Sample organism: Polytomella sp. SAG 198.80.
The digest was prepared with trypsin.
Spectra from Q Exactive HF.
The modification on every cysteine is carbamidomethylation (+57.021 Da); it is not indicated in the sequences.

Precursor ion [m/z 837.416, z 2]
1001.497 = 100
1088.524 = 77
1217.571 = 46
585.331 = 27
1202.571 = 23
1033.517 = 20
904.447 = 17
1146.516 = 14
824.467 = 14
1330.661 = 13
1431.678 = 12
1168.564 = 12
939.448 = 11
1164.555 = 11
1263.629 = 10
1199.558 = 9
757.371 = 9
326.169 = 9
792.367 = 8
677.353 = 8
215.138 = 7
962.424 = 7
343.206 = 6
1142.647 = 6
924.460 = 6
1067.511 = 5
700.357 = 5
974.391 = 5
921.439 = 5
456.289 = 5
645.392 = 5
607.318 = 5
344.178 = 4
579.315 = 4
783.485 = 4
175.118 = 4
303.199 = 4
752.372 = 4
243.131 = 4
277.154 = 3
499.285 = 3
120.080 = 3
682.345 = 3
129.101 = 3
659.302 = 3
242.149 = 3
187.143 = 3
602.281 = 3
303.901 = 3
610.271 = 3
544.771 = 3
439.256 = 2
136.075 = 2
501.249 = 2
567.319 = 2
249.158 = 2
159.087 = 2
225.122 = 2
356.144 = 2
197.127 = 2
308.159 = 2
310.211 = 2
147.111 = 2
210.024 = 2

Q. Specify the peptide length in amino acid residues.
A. Length: 15 residues.

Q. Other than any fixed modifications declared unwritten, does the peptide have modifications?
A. The answer is no.

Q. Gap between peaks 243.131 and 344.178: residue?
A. The gap comes to 101.047. The residue that fits is threonine (T), residue mass 101.048.

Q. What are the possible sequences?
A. EITLESPFGDELPAR
How sure: confident, 99%

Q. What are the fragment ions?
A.
mz,ion
120.08,imm F
175.12,y1
215.14,a2
225.12,b2-H2O
243.13,b2
326.17,b3-H2O
343.21,y3
344.18,b3
439.26,b4-H2O
456.29,y4
501.25,y9++
544.77,y10++
567.32,y5-H2O
585.33,y5
659.30,int PFGDEL
682.35,y6-H2O
700.36,y6
752.37,b7-H2O
757.37,y7
904.45,y8
1001.50,y9
1088.52,y10
1199.56,y11-H2O
1217.57,y11
1330.66,y12
1431.68,y13

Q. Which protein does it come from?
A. Aconitate hydratase (PPAR00522_LOCUS18565, A0A7S0YT76, Polytomella parva), residues 167 to 181 (shared; other genes: 1).

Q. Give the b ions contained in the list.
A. b2 and b3.

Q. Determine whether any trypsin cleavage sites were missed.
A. Count: 0.